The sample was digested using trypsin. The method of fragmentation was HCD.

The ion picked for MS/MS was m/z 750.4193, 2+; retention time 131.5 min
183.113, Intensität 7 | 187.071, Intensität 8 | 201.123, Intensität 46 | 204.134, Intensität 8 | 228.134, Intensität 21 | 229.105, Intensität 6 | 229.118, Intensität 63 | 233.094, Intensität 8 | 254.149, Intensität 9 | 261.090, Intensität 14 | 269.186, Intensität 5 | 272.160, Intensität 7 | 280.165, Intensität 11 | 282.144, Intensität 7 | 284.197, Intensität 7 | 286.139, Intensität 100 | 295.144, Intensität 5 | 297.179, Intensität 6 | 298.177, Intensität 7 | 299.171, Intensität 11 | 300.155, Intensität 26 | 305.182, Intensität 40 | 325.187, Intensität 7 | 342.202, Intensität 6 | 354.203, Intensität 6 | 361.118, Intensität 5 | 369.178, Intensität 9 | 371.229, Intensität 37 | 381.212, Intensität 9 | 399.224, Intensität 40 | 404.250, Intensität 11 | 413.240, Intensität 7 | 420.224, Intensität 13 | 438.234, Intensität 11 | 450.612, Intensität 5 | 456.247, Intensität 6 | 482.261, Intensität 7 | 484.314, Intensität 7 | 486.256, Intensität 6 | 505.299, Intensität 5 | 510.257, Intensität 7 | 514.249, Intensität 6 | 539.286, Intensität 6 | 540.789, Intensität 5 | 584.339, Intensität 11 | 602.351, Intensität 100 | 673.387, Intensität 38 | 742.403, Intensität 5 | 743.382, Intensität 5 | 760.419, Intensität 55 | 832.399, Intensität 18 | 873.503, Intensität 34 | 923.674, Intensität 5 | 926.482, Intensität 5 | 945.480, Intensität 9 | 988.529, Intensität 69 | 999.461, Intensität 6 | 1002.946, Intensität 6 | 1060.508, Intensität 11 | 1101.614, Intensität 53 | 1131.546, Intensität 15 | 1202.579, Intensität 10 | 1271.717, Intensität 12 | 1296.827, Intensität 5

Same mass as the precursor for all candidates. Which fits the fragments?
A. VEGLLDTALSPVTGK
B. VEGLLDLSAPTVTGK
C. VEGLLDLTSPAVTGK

Option B. b and y ions that find a matching peak: 10 for A, 14 for B and 11 for C.

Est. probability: 99%
Fragment matches: 187.071 = EG internal | 201.123 = a2+ | 204.134 = y2+ | 229.118 = b2+ | 254.149 = LSA-H2O internal | 272.160 = LSA internal | 280.165 = PTV-H2O internal | 282.144 = EGL-H2O internal | 284.197 = GLL internal | 286.139 = b3+ | 298.177 = PTV internal | 300.155 = EGL internal | 305.182 = y3+ | 342.202 = LLD internal | 371.229 = a4+ | 381.212 = b4-H2O+ | 399.224 = b4+ | 404.250 = y4+ | 413.240 = EGLL internal | 456.247 = PTVTG internal | 486.256 = y10-NH3++ | 505.299 = y5+ | 584.339 = y6-H2O+ | 602.351 = y6+ | 673.387 = y7+ | 742.403 = y8-H2O+ | 760.419 = y8+ | 873.503 = y9+ | 988.529 = y10+ | 1101.614 = y11+ | 1271.717 = y13+
Probably co-isolated: LNAAADLGNGYFFK [z=2] - 228.134 = b2+ | 299.171 = b3+ | 832.399 = y7+ | 945.480 = y8+ | 1060.508 = b11+ | 1131.546 = y10+ | 1202.579 = y11+